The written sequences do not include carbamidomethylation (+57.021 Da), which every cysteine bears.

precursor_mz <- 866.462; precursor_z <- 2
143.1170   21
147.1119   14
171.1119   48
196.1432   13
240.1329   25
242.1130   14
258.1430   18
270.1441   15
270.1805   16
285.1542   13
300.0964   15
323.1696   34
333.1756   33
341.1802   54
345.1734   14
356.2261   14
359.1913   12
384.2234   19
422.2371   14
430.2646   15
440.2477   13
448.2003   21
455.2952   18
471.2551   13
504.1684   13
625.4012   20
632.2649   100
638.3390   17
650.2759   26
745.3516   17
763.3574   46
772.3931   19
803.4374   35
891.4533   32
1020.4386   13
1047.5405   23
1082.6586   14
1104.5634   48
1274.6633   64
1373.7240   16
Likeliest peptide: VASTVGLGGVKLW[Oxidation]DGEK, probability 0.90
Formula: C77H126N20O25; Bond coverage: 12 of 16; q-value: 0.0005; Protein match: DUF4861 domain-containing protein (Fjoh_3122, A5FF84); Position in protein: 108-124; Organism: Flavobacterium johnsoniae; Observed mass: 1730.909 Da; Stretches of unproven order: V1-A2, G6-L7, G9-V10, G15-E16
Labelled peaks:
* 143.12 = a2
* 147.11 = y1
* 171.11 = b2
* 240.13 = b3-H2O
* 258.14 = b3
* 270.18 = VGL internal
* 285.15 = GLGG internal
* 333.18 = y3
* 341.18 = b4-H2O
* 345.17 = STVG internal
* 359.19 = b4
* 440.25 = b5-H2O
* 448.20 = y4
* 504.17 = W[Oxidation]DGE internal
* 632.26 = y5-H2O
* 650.28 = y5
* 745.35 = y6-H2O
* 763.36 = y6
* 891.45 = y7
* 1047.54 = y9
* 1082.66 = b12
* 1104.56 = y10
* 1274.66 = y12
* 1373.72 = y13

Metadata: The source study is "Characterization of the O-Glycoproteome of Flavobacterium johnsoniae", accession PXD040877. Source species: Flavobacterium johnsoniae UW101. Digested with trypsin. Spectrometer: Orbitrap Fusion Lumos.